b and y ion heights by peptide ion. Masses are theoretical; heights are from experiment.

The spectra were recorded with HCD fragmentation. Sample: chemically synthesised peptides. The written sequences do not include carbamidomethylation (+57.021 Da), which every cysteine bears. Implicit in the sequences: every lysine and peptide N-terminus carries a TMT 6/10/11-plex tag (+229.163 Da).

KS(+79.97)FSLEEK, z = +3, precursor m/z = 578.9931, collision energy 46
294.218 480 b1++
376.276 999 y1
377.717 100 b2++
505.318 679 y2
587.428 180 b1
634.361 490 y3
747.445 200 y4
834.477 210 y5

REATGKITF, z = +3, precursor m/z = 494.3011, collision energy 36
166.086 739 y1
193.639 190 b1++
258.161 280 b2++
267.134 649 y2
293.679 150 b3++
344.203 80 b4++
369.242 90 y4++
386.271 120 b1
551.343 999 b6++
607.885 380 b7++
658.409 120 b8++
737.476 110 y4
744.420 470 b5
794.497 370 y5
895.545 200 y6
966.582 180 y7
1095.625 120 y8

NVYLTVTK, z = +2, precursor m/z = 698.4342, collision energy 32
344.213 889 b1
376.276 460 y1
443.282 899 b2
477.323 719 y2
576.392 370 y3
606.345 889 b3
677.440 869 y4
719.429 649 b4
790.524 599 y5
820.477 490 b5
919.545 310 b6
953.587 999 y6
1020.593 190 b7
1052.655 310 y7

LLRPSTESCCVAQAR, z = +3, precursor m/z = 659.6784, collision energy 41
175.119 899 y1
246.156 210 y2
306.723 180 b3++
343.254 430 b1
374.215 130 y3
445.252 539 y4
449.290 60 b6++
456.338 330 b2
513.811 370 b7++
544.320 370 y5
557.327 290 b8++
612.439 150 b3
637.342 500 b9++
704.351 579 y6
717.358 999 b10++
766.892 370 b11++
802.410 260 b12++
817.891 110 y14++
864.381 410 y7
901.958 210 b14++
951.414 879 y8
1080.456 320 y9
1181.504 190 y10
1268.536 210 y11
1365.589 799 y12

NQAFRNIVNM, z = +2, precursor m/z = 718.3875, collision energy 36
150.058 100 y1
264.101 350 y2
344.213 425 b1
363.170 75 y3
423.743 549 b5++
472.272 599 b2
480.764 724 b6++
537.306 824 b7++
543.309 674 b3
586.841 849 b8++
643.862 849 b9++
690.377 999 b4
746.398 100 y6
846.478 50 b5
893.466 125 y7
960.521 75 b6
964.503 200 y8
1073.605 125 b7
1092.562 150 y9
1172.674 75 b8

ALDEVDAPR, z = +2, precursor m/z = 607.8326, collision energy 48
175.119 899 y1
272.172 340 y2
301.207 470 b1
343.209 999 y3
414.291 130 b2
458.236 30 y4
529.318 420 b3
557.304 50 y5
658.361 310 b4
686.347 100 y6
757.429 50 b5
801.374 20 y7
872.456 180 b6
914.458 20 y8

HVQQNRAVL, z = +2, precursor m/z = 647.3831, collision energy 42
231.170 80 y2
361.711 110 b4++
367.229 999 b1
418.732 140 b5++
466.298 480 b2
496.783 460 b6++
532.302 160 b7++
572.352 80 y5
581.836 130 b8++
594.356 360 b3
700.410 110 y6
722.415 130 b4
828.469 370 y7
836.458 170 b5
927.537 470 y8

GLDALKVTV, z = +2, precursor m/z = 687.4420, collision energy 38
219.134 30 y2
287.192 200 b1
400.276 170 b2
515.303 999 b3
528.845 969 b6++
578.379 699 b7++
586.340 260 b4
628.903 410 b8++
675.460 240 y4
699.424 310 b5
788.544 100 y5
859.581 430 y6
974.608 110 y7
1056.682 30 b6
1087.692 60 y8

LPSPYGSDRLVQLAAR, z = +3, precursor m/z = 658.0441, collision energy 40
175.119 799 y1
246.156 70 y2
317.193 120 y3
343.254 899 b1
430.277 140 y4
440.307 40 b2
463.798 390 y8++
521.312 40 y9++
527.339 549 b3
558.336 220 y5
593.339 70 y11++
601.822 120 b9++
657.404 240 y6
674.870 50 y12++
707.898 150 b11++
723.397 200 y13++
766.913 90 y14++
770.488 300 y7
771.927 270 b12++
787.455 90 b5
815.439 999 y15++
828.470 100 b13++
844.477 60 b6
863.988 80 b14++
899.507 100 b15++
926.589 50 y8
931.509 20 b7
1046.536 70 b8

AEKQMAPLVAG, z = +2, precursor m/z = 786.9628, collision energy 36
147.076 20 y2
246.145 30 y3
301.207 40 b1
430.250 40 b2
456.282 50 y5
523.807 420 b5++
559.326 999 b6++
607.852 350 b7++
664.394 889 b8++
713.928 270 b9++
749.447 80 b10++
915.566 50 b4
1046.607 70 b5
1117.644 90 b6
1327.781 10 b8

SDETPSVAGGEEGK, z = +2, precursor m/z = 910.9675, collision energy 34
317.202 220 b1
376.276 210 y1
432.229 999 b2
433.297 669 y2
561.272 759 b3
580.311 60 y10++
630.835 20 y11++
662.319 889 b4
691.382 70 y4
748.404 130 y5
759.372 20 b5
805.425 440 y6
846.404 220 b6
876.462 509 y7
945.473 220 b7
975.531 90 y8
1016.510 170 b8
1062.563 60 y9
1073.531 40 b9
1130.553 30 b10
1159.616 549 y10
1259.595 60 b11
1260.663 130 y11
1388.638 50 b12
1389.706 110 y12
1445.659 10 b13
1504.733 20 y13

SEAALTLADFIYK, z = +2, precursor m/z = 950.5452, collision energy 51
317.202 380 b1
376.276 170 y1
446.245 999 b2
517.282 859 b3
539.339 110 y2
588.319 779 b4
652.423 20 y3
701.403 250 b5
802.451 100 b6
915.535 10 b7
1101.599 20 b9

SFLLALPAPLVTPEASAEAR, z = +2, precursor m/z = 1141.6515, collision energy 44
175.119 160 y1
246.156 230 y2
317.202 480 b1
375.199 20 y3
464.271 829 b2
533.268 30 y5
577.355 999 b3
604.305 150 y6
690.439 729 b4
761.476 390 b5
830.400 120 y8
874.560 80 b6
931.448 40 y9
1030.516 30 y10
1042.650 10 b8
1143.600 10 y11
1240.653 50 y12
1311.690 20 y13
1408.743 150 y14
1521.827 20 y15
1592.864 20 y16
1705.948 10 y17

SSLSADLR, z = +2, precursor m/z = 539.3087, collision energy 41
175.119 290 y1
288.203 999 y2
317.202 70 b1
403.230 10 y3
404.234 90 b2
517.318 70 b3
604.350 80 b4
675.387 40 b5
761.415 10 y7
790.414 200 b6